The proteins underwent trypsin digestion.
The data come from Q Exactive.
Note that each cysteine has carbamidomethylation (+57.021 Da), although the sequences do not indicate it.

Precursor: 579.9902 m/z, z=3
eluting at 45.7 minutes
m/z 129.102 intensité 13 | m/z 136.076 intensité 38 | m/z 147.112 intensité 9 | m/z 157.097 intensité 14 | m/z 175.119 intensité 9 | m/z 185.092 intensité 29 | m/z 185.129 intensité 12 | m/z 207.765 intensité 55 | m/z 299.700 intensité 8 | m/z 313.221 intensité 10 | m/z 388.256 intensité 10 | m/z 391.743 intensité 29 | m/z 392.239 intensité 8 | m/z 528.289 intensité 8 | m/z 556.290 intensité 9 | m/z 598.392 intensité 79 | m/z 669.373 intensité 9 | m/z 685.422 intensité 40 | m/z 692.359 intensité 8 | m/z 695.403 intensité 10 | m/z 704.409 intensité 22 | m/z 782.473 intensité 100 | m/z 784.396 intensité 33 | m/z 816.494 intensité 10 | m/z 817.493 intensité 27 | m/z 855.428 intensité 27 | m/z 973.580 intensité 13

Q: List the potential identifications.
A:
1. YAAHLLDATPSPLAGLK (very high, 99%)

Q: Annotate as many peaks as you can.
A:
- 129.102: y1-H2O
- 136.076: immonium Y
- 147.112: y1
- 157.097: internal PS-CO
- 185.092: internal PS
- 185.129: internal LA
- 299.700: y6²⁺
- 388.256: y4
- 391.743: y8²⁺
- 528.289: a5
- 556.290: b5
- 598.392: y6
- 669.373: b6
- 685.422: y7
- 782.473: y8
- 784.396: b7
- 855.428: b8

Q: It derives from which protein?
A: Phosphoglucosamine mutase (glmM, A0A9R0NRE6), residues 158 to 174.

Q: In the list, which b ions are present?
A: b5, b6, b7 and b8.